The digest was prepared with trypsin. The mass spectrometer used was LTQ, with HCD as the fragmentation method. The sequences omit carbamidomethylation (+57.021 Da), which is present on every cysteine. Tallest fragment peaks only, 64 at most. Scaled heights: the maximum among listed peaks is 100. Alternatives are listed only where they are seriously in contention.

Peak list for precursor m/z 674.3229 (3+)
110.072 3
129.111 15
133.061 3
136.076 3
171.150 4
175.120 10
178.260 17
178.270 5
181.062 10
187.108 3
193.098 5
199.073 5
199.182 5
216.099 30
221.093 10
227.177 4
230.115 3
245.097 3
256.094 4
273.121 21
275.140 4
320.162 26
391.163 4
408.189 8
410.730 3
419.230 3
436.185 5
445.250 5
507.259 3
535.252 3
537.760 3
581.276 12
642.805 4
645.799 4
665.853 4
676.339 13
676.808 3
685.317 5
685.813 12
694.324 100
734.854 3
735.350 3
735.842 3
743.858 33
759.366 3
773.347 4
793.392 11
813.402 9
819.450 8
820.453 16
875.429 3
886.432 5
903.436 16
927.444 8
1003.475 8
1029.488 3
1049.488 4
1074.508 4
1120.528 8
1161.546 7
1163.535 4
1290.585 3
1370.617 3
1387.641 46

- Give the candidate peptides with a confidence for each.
  1) SQGYVVPESFNHGTSQQR 99%

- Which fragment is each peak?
  110.072: imm H
136.076: imm Y
175.120: y1
193.098: GY-CO internal
199.073: b2-NH3
216.099: b2
221.093: GY internal
256.094: b3-NH3
273.121: b3
320.162: GYV internal
408.189: a4
419.230: GYVV internal
436.185: b4
507.259: a5
535.252: b5
537.760: y9^2
581.276: y10^2
645.799: y11^2
676.339: y6
685.317: y12-H2O^2
685.813: y12-NH3^2
694.324: y12^2
734.854: y13-H2O^2
735.350: y13-NH3^2
743.858: y13^2
793.392: y14^2
813.402: y7
903.436: y16^2
927.444: y8
1074.508: y9
1161.546: y10
1290.585: y11
1370.617: y12-NH3
1387.641: y12

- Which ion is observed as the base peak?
  The ion at m/z 694.324 is y12^2, corresponding to the last 12 residues (PESFNHGTSQQR), charge 2+.